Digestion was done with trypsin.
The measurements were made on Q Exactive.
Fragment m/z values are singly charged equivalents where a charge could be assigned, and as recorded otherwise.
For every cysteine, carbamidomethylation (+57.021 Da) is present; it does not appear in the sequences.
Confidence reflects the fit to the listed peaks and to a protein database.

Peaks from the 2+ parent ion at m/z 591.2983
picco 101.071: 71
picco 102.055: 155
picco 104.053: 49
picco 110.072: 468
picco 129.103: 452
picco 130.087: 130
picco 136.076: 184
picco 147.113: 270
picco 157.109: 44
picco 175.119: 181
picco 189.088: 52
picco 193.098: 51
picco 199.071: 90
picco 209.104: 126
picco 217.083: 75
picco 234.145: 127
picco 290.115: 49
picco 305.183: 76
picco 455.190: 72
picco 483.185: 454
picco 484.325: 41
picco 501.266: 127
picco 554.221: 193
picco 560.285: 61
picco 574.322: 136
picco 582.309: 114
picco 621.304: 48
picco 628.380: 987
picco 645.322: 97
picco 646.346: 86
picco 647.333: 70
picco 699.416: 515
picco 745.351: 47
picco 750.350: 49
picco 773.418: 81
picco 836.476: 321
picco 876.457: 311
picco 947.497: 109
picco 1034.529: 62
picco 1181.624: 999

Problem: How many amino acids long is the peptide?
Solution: 11 amino acid residues.

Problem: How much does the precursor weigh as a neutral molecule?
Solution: M = (m/z − 1.00728) × 2 = 1180.582 Da.

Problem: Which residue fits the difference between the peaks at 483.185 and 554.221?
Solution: The spacing of 71.036 matches alanine (A), whose residue mass is 71.037.

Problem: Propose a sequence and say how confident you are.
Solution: [Acetyl]-SSEHAPVVASR (99%)

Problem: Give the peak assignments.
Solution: 102.055 a_1, 110.072 imm H, 157.109 y_1-18, 175.119 y_1, 189.088 a_2, 199.071 b_2-18, 209.104 int(HA), 217.083 b_2, 455.190 a_4, 483.185 b_4, 554.221 b_5, 628.380 y_6, 699.416 y_7, 750.350 b_7, 836.476 y_8